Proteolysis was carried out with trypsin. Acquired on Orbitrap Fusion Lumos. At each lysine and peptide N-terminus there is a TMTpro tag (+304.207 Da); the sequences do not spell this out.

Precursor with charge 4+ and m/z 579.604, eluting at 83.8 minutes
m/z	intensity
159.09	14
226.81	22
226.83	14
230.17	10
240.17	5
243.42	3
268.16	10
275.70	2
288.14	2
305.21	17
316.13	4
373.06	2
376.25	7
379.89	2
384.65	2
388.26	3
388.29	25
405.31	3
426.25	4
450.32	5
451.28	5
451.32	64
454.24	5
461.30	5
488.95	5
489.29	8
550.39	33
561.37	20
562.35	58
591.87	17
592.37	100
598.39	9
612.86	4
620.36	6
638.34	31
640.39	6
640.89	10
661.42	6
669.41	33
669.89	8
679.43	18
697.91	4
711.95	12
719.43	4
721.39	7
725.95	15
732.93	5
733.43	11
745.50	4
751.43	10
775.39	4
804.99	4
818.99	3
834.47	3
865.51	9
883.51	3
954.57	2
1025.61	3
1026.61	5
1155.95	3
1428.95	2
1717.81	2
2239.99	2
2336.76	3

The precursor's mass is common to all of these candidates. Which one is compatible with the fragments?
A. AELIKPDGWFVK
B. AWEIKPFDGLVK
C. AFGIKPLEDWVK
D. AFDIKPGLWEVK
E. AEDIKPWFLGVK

Candidate D.

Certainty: very strong
Annotated peaks:
* 592.37 = b5^2+
* 451.32 = y1
* 669.41 = b7^2+
* 550.39 = y2
* 638.34 = b3
* 679.43 = y3
* 305.21 = tag ion
* 725.95 = b8^2+
* 159.09 = immonium W
* 640.89 = b6^2+
* 751.43 = b4
* 268.16 = internal PGL
* 865.51 = y4
* 376.25 = b1
* 661.42 = y3-H2O
* 454.24 = internal PGLW
* 316.13 = internal WE
* 883.51 = b10^2+
* 818.99 = b9^2+
* 275.70 = y2^2+
* 288.14 = internal WE-CO